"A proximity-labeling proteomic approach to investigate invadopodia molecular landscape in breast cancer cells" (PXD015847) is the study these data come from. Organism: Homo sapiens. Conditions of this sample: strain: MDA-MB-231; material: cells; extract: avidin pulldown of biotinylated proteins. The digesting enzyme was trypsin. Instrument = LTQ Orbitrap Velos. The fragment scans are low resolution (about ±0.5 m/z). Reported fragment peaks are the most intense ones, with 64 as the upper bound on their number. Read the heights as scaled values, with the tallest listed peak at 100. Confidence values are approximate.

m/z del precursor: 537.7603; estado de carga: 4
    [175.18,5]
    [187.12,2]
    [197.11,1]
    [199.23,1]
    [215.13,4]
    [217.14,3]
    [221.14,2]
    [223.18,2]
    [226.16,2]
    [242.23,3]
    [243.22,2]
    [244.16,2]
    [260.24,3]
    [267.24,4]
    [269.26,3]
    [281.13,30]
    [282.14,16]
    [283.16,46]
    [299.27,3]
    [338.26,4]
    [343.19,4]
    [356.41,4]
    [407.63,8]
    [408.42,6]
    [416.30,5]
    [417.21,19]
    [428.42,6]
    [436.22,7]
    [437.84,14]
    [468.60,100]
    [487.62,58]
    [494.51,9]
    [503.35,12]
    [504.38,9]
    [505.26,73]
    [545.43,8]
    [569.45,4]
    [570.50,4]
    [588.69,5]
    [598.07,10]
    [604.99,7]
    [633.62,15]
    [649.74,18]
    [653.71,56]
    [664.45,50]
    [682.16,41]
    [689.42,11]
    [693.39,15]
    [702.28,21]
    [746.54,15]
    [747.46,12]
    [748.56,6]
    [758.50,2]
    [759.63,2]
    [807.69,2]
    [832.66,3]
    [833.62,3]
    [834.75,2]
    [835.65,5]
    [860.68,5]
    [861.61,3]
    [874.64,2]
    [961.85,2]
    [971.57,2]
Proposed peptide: [Carbamidomethyl]-ASGDKETPPAEGEGHEAPIAK
Estimated confidence: very low, 20%
Alternatives: ASGDKE[Carbamidomethyl]TPPAEGEGHEAPIAK [very low, 15%]; ASGD[Carbamidomethyl]KETPPAEGEGHEAPIAK [very low, 10%]; ASGDK[Carbamidomethyl]ETPPAEGEGHEAPIAK [very low, 5%]
Observed mass: 2147.012 Da
Matched peaks (top candidate): y4 (428.42); y10++ (505.26); y11++ +E (569.45); y12++ +A (604.99); y13++ +P (653.71); y14++ +P (702.28); y14+++ (468.60); b7 (746.54)